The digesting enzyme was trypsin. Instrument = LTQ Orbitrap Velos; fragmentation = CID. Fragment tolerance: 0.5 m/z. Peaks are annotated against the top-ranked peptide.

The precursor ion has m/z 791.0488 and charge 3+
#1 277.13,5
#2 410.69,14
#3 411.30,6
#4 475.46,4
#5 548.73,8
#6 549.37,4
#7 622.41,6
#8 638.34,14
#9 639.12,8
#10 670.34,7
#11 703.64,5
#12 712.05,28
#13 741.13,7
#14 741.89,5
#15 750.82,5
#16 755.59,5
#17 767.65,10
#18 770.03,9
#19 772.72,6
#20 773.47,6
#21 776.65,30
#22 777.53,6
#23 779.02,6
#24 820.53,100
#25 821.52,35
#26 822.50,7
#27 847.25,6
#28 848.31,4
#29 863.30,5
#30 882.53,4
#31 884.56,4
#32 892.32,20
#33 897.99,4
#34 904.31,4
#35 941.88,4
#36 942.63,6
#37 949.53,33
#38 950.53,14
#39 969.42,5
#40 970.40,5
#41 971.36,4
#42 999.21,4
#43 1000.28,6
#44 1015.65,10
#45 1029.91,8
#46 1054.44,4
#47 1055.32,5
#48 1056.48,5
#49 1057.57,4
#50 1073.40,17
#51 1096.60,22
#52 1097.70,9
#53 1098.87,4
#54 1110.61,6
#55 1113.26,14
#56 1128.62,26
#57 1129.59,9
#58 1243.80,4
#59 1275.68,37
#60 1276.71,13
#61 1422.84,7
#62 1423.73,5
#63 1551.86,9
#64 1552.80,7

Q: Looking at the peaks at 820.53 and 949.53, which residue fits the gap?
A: Observed difference: 129.00. Matching residue: glutamate (E). Residue mass: 129.04.

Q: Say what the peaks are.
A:
mz,ion
820.53,y7
410.69,y7(2+)
949.53,y8
475.46,y8(2+)
1096.60,y9
1243.80,y10
622.41,y10(2+)
1073.40,y19(2+)
411.30,b4
670.34,b7
1015.65,b10
1128.62,b11
1275.68,b12
638.34,b12(2+)
1422.84,b13
712.05,b13(2+)
1551.86,b14
776.65,b14(2+)
1056.48,b19(2+)
1113.26,b20(2+)
1110.61,b11-H2O
767.65,b14-H2O(2+)
821.52,y7 isotope
950.53,y8 isotope
1097.70,y9 isotope
1276.71,b12 isotope
1423.73,b13 isotope
1552.80,b14 isotope

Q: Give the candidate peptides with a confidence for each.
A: LISPDGSESELFFEPYQDGLK (secure, 99%)

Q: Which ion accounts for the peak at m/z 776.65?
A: The peak at m/z 776.65 belongs to b14(2+), i.e. the first 14 residues (LISPDGSESELFFE), charge 2+.

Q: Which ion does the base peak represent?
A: m/z 820.53 is labelled y7, which refers to the last 7 residues (PYQDGLK), charge 1+.